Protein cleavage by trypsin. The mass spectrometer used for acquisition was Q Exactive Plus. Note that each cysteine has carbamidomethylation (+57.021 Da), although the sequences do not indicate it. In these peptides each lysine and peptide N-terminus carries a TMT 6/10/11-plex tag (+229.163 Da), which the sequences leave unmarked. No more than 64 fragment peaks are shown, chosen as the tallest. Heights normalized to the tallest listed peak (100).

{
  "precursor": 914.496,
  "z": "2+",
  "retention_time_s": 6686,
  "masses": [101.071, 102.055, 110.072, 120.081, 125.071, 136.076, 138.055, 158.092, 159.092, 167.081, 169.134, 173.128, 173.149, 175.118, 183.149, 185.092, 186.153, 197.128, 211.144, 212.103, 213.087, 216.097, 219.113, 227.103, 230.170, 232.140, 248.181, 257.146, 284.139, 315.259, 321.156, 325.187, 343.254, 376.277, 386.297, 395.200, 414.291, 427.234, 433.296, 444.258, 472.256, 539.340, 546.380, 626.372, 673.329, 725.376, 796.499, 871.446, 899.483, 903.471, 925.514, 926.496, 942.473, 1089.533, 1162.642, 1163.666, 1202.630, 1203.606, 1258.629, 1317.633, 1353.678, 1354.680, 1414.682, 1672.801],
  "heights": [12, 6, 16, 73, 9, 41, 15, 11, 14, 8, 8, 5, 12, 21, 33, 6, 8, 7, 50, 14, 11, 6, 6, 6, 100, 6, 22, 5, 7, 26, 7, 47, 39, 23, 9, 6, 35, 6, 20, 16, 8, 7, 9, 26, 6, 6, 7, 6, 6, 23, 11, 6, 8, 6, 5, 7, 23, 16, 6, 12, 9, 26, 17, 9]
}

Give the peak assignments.
175.118 is y1, 903.471 is y7, 1089.533 is y9, 1202.630 is y10, 1317.633 is y11, 1414.682 is y12, 343.254 is b1, 414.291 is b2, 626.372 is b4, 925.514 is b7, 158.092 is y1-NH3, 321.156 is y2-NH3, 315.259 is a1, 386.297 is a2, 120.081 is imm(F), 136.076 is imm(Y), 230.170 is intact tag

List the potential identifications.
IAPN(deam)LADFAFSLYR
Confidence in the match: 0.99

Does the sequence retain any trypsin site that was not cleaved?
Count: 0.

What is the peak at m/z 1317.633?
At m/z 1317.633: y11, corresponding to the last 11 residues (NLADFAFSLYR), charge 1+.

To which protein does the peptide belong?
Serpin family A member 1 (SERPINA1, A0A8P0SPL0), residues 51 to 64; it is shared, with other genes numbering 2.